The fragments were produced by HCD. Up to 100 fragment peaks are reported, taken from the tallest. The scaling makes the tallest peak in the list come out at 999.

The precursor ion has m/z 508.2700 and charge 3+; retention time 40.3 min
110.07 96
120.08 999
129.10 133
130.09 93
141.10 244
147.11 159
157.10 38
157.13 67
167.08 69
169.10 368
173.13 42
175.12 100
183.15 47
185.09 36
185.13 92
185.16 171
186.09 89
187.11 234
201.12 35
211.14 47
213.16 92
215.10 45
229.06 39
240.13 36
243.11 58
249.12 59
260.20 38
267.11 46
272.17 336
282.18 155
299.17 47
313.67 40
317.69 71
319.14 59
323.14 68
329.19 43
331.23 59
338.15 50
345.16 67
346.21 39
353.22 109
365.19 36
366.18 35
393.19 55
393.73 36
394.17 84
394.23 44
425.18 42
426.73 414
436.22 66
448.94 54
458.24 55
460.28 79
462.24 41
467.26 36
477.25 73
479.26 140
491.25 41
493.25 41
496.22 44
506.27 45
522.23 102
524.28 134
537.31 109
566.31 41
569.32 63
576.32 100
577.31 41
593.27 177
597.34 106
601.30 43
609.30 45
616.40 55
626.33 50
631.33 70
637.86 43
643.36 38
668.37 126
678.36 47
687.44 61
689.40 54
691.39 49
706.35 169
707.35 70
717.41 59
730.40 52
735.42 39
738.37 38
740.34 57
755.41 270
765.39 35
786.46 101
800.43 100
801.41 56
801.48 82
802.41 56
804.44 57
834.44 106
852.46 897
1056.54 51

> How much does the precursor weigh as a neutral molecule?
Evaluating 3 × (m/z − 1.00728) gives 1521.788 Da.

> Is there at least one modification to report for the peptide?
No, none.

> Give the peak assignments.
120.08 [Imm-F], 852.46 [y8], 426.73 [y8^2+], 169.10 [b2], 755.41 [y7], 141.10 [a2], 593.27 [int(PSAHEA)], 147.11 [y1], 282.18 [b3], 524.28 [b6], 129.10 [y1-H2O], 668.37 [y6], 353.22 [b4], 597.34 [y5], 834.44 [y8-H2O], 522.23 [int(PSAHE)], 110.07 [Imm-H], 130.09 [y1-NH3], 185.13 [int(AL)], 186.09 [int(AN)], 167.08 [int(PS-H2O)], 157.13 [int(AL-CO)], 319.14 [int(NGF)], 331.23 [y3], 243.11 [int(ANG)], 393.19 [int(PSAH)], 1056.54 [y10], 338.15 [int(AHE)], 299.17 [y5^2+], 267.11 [int(HE)], 506.27 [b6-H2O], 425.18 [int(SAHE)], 157.10 [int(PS-CO)], 260.20 [y2], 738.37 [y7-NH3], 467.26 [b5], 185.09 [int(PS)]

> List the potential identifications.
1) PALANGFPSAHEALK 99%

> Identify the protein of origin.
Proline and serine-rich protein 2 (PROSER2, Q86WR7), residues 339 to 353.

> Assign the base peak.
m/z 120.08 corresponds to Imm-F, i.e. the immonium ion of phenylalanine.

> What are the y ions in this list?
y1, y2, y3, y5, y6, y7, y8 and y10.

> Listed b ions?
b2, b3, b4, b5 and b6.